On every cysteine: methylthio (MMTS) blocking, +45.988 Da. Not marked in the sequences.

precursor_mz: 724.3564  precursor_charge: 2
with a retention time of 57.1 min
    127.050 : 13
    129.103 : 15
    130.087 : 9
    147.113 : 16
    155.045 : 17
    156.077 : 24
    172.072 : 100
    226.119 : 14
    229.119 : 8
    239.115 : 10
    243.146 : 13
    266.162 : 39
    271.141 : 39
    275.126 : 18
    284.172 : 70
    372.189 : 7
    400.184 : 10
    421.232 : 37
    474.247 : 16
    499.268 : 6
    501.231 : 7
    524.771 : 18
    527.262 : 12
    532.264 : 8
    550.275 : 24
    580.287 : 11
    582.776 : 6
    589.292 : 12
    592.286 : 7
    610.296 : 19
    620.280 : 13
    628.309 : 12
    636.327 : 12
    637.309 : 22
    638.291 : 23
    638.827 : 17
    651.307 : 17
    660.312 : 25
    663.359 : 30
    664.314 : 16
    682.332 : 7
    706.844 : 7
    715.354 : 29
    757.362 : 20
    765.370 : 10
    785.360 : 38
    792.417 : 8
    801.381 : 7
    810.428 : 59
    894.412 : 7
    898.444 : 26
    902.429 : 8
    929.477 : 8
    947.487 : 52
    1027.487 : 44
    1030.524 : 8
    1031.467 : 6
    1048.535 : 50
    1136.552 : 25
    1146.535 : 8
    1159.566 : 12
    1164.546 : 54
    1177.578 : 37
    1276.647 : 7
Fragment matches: 147.113 is y1 +K | 284.172 is y2 +H | 421.232 is y3 +H | 550.275 is y4 +E | 663.359 is y5 +I | 810.428 is y6 +F | 947.487 is y7 +H | 474.247 is y7++ | 1048.535 is y8 +T | 524.771 is y8++ | 1177.578 is y9 +E | 589.292 is y9++ | 1276.647 is y10 +V | 638.827 is y10++ | 172.072 is b2 +GN | 271.141 is b3 +V | 400.184 is b4 +E | 501.231 is b5 +T | 638.291 is b6 +H | 785.360 is b7 +F | 898.444 is b8 +I | 1027.487 is b9 +E | 1164.546 is b10 +H | 582.776 is b10++ | 651.307 is b11++ +H | 129.103 is y1-H2O | 130.087 is y1-NH3 | 266.162 is y2-H2O | 532.264 is y4-H2O | 792.417 is y6-H2O | 929.477 is y7-H2O | 1030.524 is y8-H2O | 1159.566 is y9-H2O | 580.287 is y9-H2O++ | 155.045 is b2-NH3 | 620.280 is b6-H2O | 1146.535 is b10-H2O | 243.146 is a3 | 372.189 is a4 | 610.296 is a6 | 757.362 is a7 | 1136.552 is a10 | 715.354 is precursor-H2O++ | 229.119 is internal VE | 239.115 is internal TH | 275.126 is internal HH | 499.268 is internal THFI | 527.262 is internal HFIE
Peptide call: GNVETHFIEHHK
Confidence: almost certain
Backbone bonds with an ion: 10 of 11

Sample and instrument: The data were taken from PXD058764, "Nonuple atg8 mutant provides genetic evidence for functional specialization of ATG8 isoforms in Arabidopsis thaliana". Species of origin: Arabidopsis thaliana. Conditions of this sample: strain: Col-0; material: seedlings, 7-day-old; extract: streptavidin pull-down of biotinylated proteins, on-bead trypsin digest. Protease used: trypsin. Note that the data were acquired on Orbitrap Exploris 480 with HCD fragmentation.